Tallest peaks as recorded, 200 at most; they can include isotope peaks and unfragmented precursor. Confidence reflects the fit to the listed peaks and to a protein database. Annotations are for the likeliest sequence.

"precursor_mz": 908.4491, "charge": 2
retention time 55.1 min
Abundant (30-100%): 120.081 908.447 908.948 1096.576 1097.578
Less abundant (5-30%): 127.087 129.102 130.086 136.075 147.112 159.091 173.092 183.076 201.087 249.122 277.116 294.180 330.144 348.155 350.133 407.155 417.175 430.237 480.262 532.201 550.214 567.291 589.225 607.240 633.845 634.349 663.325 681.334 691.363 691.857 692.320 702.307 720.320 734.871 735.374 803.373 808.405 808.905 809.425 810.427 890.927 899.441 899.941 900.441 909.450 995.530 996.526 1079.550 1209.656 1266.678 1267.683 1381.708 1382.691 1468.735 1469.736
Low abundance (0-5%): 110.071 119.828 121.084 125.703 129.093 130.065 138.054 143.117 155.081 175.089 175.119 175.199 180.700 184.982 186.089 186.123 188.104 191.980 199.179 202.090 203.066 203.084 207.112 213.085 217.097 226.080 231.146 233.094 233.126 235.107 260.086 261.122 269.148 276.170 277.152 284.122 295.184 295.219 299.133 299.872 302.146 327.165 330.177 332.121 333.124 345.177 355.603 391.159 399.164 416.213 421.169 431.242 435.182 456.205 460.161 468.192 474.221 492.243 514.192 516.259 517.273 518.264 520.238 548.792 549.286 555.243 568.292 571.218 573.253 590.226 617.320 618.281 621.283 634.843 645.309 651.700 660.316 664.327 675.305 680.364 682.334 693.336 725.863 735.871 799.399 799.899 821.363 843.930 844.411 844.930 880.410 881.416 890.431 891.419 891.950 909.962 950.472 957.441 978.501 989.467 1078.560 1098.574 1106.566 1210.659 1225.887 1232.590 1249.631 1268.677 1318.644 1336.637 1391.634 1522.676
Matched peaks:
908.45,precursor^2
1096.58,y9
908.95,precursor^2 iso1
120.08,Imm-F
1097.58,y9 iso1
899.44,precursor-H2O^2
809.43,y6
808.41,y14^2
899.94,precursor-H2O^2 iso1
995.53,y8
1266.68,y11
201.09,b2
294.18,y2
909.45,precursor^2 iso2
1468.74,y13
681.33,y5
129.10,y1-H2O
734.87,y13^2
633.85,y11^2
1381.71,y12
1267.68,y11 iso1
808.91,y14^2 iso1
147.11,y1
589.23,b6-H2O
996.53,y8 iso1
735.37,y13^2 iso1
1469.74,y13 iso1
330.14,b3-H2O
173.09,a2
634.35,y11^2 iso1
691.36,y12^2
900.44,precursor-H2O^2 iso2
480.26,y3
567.29,y4
348.16,b3
159.09,Imm-W
607.24,b6
810.43,y6 iso1
702.31,b7-H2O
720.32,b7
663.33,y5-H2O
1209.66,y10
130.09,y1-NH3
183.08,b2-H2O
550.21,b5
692.32,a7
417.18,b4-H2O
532.20,b5-H2O
350.13,int FSD
1079.55,y9-NH3
407.16,int FSDG
682.33,y5 iso1
516.26,int KNSW
235.11,int FS
548.79,y9^2
260.09,int SDG
1078.56,y9-H2O
1210.66,y10 iso1
121.08,Imm-F iso1
207.11,int FS-CO
1098.57,y9 iso2
1336.64,b13
332.12,int FSD-H2O
725.86,y13-H2O^2
1268.68,y11 iso2
421.17,int AFSD
276.17,y2-H2O
590.23,b6-H2O iso1
568.29,y4 iso1
735.87,y13^2 iso2
843.93,y15^2
799.90,y14-NH3^2
664.33,y5-H2O iso1
821.36,b8
978.50,y8-NH3
217.10,int FS-H2O
330.18,int KNS
799.40,y14-H2O^2
203.07,int SD
295.18,y2 iso1
549.29,y4-H2O
202.09,b2 iso1
277.15,y2-NH3
333.12,int FSD-H2O iso1
Putative peptide: EAFSDGITSVKNSWFK
Confidence in the match: confident, 99%
Molecular formula: C83H122N20O26 | Theoretical neutral mass: 1814.8839 Da | Matched intensity: 84% | Backbone bonds with an ion: 14 of 15 | Source protein: Asparagine synthetase [glutamine-hydrolyzing] (ASNS, P08243) | Location: 468-483 | Organism: Homo sapiens | Precursor neutral mass: 1814.884 Da

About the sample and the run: Derived from Homo sapiens. The digesting enzyme was trypsin. Ions fragmented via HCD.